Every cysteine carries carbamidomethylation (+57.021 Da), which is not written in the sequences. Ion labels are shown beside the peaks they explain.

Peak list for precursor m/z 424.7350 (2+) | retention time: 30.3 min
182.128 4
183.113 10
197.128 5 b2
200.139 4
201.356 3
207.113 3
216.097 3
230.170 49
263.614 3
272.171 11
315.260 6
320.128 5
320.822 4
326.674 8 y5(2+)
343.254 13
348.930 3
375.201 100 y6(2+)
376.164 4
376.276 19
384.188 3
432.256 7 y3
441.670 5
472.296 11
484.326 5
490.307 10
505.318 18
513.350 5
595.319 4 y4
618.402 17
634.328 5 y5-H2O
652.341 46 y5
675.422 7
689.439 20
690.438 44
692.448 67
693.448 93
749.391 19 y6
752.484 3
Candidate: VPGYKER
How sure: fairly high
Mods: none; Theoretical neutral mass: 847.4552 Da; Mass error: +0.3 ppm; Bond coverage: 4 of 6; Protein match: ATP synthase subunit d, mitochondrial (CTHT_0014470, G0S1Q8); Taxon: Chaetomium thermophilum; Precursor neutral mass: 847.455 Da; Specificity: one end was not made by the enzyme; Residues whose order the peaks leave open: K5-R7

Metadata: Taxon: Thermochaetoides thermophila. Sample details: material: purified mitochondrial complex I. Proteolysis was carried out with trypsin. Measured on Orbitrap Fusion Lumos (HCD).